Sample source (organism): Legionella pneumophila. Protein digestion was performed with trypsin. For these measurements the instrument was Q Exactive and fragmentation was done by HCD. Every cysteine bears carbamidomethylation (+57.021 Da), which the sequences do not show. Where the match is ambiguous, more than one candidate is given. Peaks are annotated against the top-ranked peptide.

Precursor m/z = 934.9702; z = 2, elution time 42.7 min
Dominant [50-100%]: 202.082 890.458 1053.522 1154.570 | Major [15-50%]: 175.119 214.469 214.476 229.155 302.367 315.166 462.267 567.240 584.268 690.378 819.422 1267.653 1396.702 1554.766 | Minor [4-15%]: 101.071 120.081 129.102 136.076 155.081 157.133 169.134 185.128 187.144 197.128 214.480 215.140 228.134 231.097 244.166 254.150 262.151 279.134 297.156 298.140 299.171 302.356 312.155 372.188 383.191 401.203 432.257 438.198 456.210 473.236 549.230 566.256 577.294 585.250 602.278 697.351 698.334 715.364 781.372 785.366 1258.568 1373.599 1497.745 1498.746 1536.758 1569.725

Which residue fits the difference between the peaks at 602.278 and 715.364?
With a residue mass of 113.084, leucine or isoleucine (L/I) matches the gap of 113.086.

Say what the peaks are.
1154.57 y10, 202.08 b2, 1053.52 y9, 890.46 y8, 1267.65 y11, 1554.77 y14, 462.27 y4, 1396.70 y12, 690.38 y6, 819.42 y7, 584.27 b6-H2O, 175.12 y1, 315.17 b3, 456.21 b5-NH3, 215.14 int. IT, 602.28 b6, 136.08 imm. Y, 577.29 y5, 1498.75 y13 isotope, 698.33 b7-NH3, 401.20 int. LGTE, 1497.75 y13, 715.36 b7, 585.25 b6-NH3, 231.10 int. TE, 197.13 int. IT-H2O, 473.24 b5, 697.35 b7-H2O, 298.14 b3-NH3, 187.14 int. IT-CO, 297.16 b3-H2O, 1536.76 y14-H2O, 372.19 b4, 228.13 int. NL, 262.15 y2

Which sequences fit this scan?
SNLGTEITYAELDSLSR [0.99]